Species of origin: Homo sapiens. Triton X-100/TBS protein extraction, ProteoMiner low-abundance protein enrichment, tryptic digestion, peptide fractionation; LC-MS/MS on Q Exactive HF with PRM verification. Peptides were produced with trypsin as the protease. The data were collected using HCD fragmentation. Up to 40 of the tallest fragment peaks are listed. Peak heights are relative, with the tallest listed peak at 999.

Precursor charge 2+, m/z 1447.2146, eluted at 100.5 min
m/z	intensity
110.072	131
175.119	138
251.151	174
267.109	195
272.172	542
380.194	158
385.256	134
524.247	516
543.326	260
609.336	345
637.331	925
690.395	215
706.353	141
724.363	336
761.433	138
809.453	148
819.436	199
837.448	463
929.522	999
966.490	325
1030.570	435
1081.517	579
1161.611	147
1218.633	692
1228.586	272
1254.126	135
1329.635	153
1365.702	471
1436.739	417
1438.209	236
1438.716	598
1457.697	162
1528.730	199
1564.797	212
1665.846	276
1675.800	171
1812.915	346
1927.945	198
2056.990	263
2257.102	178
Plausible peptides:
1. KEEHLSIEDFTQAFGMTPAAFSALPR (99%)
Precursor error: +1.0 ppm; Intensity explained: 100%; Bonds covered: 21 of 25; Neutral mass: 2892.415 Da; Order taken from the database: K1-E3, P18-A19, S22-A23
Peak labels:
110.072 → immonium H
175.119 → y1
251.151 → int HL
267.109 → int EH
272.172 → y2
380.194 → int EHL
385.256 → y3
524.247 → b4
543.326 → y5
609.336 → a5
637.331 → b5
690.395 → y6
706.353 → b6-H2O
724.363 → b6
761.433 → y7
809.453 → a7
819.436 → b7-H2O
837.448 → b7
929.522 → y9
966.490 → b8
1030.570 → y10
1081.517 → b9
1161.611 → y11
1218.633 → y12
1228.586 → b10
1254.126 → y23²⁺
1329.635 → b11
1365.702 → y13
1436.739 → y14
1438.209 → p-H2O²⁺
1438.716 → p-H2O²⁺ iso1
1457.697 → b12
1528.730 → b13
1564.797 → y15
1665.846 → y16
1675.800 → b14
1812.915 → y17
1927.945 → y18
2056.990 → y19
2257.102 → y21